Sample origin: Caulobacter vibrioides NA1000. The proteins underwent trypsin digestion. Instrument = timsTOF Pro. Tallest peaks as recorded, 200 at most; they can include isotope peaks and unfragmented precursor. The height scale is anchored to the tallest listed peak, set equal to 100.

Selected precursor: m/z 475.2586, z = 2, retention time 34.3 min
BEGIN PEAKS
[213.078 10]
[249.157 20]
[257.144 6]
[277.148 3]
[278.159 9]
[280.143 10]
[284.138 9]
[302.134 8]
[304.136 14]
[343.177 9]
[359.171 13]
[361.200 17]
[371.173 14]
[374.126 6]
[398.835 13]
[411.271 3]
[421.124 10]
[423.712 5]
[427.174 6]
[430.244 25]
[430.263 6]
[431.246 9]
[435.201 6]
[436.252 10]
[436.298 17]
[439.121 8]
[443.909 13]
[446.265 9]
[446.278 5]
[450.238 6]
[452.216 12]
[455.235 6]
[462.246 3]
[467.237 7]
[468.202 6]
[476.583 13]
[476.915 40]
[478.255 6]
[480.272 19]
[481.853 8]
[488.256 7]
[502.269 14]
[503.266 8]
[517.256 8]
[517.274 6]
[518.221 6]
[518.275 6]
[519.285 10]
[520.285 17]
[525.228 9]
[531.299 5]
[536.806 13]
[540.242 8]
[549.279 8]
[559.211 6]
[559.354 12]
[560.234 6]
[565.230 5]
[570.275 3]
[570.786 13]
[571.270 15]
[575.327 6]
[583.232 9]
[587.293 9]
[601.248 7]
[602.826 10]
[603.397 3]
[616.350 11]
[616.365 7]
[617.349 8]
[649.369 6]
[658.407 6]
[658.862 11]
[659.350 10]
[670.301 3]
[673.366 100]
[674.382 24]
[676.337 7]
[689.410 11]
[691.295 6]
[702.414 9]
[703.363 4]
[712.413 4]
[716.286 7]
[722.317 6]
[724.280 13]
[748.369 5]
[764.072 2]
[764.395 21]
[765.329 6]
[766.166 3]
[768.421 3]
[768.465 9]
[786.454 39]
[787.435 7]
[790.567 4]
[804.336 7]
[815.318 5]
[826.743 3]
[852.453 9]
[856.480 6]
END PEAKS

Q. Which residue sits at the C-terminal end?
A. Lysine (K).

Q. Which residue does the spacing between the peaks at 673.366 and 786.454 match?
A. The gap comes to 113.088. The residue that fits is leucine or isoleucine (L/I), residue mass 113.084.

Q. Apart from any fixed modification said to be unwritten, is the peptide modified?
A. No reportable modification.

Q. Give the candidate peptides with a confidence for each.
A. YLGVSPWK
Assignment confidence: high
Not ruled out: none

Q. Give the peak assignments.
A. y3 (430.244); y4 (517.274); y5 (616.350); y6 (673.366); y7 (786.454); b5 (520.285); b5-18 (502.269); a2 (249.157); internal SPW (371.173); y3 iso1 (431.246); y5 iso1 (617.349)

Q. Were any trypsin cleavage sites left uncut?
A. The peptide contains none.

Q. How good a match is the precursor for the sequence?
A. Since the calculated m/z is 475.2607, the error works out to -4.5 ppm.

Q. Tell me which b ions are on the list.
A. b5.